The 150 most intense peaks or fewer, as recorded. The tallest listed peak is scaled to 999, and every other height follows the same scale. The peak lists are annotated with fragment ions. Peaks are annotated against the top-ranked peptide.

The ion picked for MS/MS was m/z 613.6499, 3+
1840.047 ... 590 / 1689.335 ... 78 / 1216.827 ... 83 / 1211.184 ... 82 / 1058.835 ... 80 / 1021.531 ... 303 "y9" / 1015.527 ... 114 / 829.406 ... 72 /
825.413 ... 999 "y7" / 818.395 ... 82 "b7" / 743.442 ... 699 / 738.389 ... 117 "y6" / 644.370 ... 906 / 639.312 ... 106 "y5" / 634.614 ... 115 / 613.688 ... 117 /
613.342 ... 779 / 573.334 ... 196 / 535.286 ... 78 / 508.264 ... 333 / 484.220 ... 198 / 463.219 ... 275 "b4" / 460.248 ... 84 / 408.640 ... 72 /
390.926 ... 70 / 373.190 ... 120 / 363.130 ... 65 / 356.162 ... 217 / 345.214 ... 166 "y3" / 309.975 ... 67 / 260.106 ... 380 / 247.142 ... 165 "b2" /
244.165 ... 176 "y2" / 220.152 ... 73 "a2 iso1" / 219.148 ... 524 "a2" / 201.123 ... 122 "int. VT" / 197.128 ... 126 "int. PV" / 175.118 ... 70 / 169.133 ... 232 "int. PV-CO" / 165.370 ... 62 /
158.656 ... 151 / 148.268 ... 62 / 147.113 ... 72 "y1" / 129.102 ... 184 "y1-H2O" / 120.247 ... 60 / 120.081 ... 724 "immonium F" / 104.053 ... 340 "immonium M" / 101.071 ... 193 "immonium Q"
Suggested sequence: FVTDLNQPVSVYMTPK (prob. 99%)
Modifications: none | Chemical formula: C84H131N19O25S | Calculated mass: 1837.9284 Da | Precursor mass error: -0.3 ppm | Explained intensity: 45% | Protein match: Inosine-5'-monophosphate dehydrogenase (guaB, P0ADG8) | Protein's organism: Escherichia coli

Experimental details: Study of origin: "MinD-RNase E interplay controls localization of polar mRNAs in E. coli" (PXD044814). The origin of the sample is Escherichia coli. Sample conditions: strain: chi1488 (minicell-producing); material: minicells (cell poles); extract: anti-GFP pull-down of MS2-GFP-bound RNA, on-bead tryptic digest. Digestion protease: trypsin. Which instrument? Q Exactive Plus. Fragment m/z values are singly charged equivalents where a charge could be assigned, and as recorded otherwise.